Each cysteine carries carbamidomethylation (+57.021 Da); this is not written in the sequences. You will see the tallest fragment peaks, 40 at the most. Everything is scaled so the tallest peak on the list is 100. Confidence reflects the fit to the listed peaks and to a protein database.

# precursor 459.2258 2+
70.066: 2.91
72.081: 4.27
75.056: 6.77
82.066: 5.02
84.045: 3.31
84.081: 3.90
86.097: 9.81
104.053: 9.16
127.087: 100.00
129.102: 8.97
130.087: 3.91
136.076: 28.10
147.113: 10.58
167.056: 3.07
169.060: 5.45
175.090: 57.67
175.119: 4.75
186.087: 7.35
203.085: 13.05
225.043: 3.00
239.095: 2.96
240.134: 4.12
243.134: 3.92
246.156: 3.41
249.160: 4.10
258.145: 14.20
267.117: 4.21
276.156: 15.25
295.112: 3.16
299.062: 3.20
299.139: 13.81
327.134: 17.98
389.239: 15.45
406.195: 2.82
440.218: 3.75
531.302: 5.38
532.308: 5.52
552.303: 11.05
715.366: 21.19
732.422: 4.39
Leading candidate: AMYYIEK
ID confidence: firm
Modified residues: none | Molecular formula: C43H64N8O12S | Monoisotopic mass: 916.4364 Da | Mass error: +0.7 ppm | Bond coverage: 5 of 6 | Order taken from the database: A1-M2
Peak identities:
a_2	175.090
Y immonium	136.076
y_5	715.366
int. YY	327.134
y_3	389.239
y_2	276.156
y_2-H2O	258.145
int. YY-CO	299.139
b_2	203.085
y_4	552.303
y_1	147.113
L/I immonium	86.097
M immonium	104.053
y_1-H2O	129.102
int. MY-CO	267.117
int. IE	243.134
y_1-NH3	130.087
K-NH3 immonium	84.081
int. YYI	440.218
E-H2O immonium	84.045
int. MY	295.112
int. YIE	406.195

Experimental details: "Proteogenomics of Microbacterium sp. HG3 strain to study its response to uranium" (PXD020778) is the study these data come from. Sample from Microbacterium sp. Sample details: strain: HG3. The proteins had been digested by trypsin. Spectra were acquired on Q Exactive HF.